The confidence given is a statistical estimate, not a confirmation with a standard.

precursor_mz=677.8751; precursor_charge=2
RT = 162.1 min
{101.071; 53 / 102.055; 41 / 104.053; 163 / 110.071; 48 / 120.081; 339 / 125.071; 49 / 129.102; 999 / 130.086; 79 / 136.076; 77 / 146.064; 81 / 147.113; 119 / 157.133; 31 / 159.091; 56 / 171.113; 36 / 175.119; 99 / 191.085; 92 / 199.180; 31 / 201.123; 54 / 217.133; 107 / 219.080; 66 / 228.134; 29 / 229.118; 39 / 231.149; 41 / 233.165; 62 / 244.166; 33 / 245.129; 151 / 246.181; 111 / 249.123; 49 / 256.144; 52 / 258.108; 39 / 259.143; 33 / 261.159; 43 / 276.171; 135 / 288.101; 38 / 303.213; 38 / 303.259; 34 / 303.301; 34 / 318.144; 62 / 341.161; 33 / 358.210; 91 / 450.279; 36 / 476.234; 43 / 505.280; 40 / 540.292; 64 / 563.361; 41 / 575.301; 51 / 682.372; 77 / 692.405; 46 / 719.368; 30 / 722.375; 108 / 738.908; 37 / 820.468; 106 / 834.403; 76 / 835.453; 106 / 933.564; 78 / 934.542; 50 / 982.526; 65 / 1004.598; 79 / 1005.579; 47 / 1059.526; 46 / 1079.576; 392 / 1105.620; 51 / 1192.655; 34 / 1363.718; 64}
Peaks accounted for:
mz,ion
147.113,y1
246.181,y2
476.234,y4
575.301,y5
722.375,y6
835.453,y7
982.526,y8
1079.576,y9
540.292,y9(2+)
276.171,b2
129.102,y1-18
130.086,y1-17
259.143,b2-17
358.210,internal PFI
505.280,internal PFIF
120.081,immonium F
Ranking:
- FKPFIFVDDVK 99%
Cleavages seen: 8 of 10 | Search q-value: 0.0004 | Stretches of unproven order: F1-K2

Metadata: The sample was sourced from Homo sapiens. Sample details: material: brain tissue; clinical group: idiopathic Parkinson's disease. Proteins were digested with trypsin. Fragmentation by HCD; spectra measured on Q Exactive HF.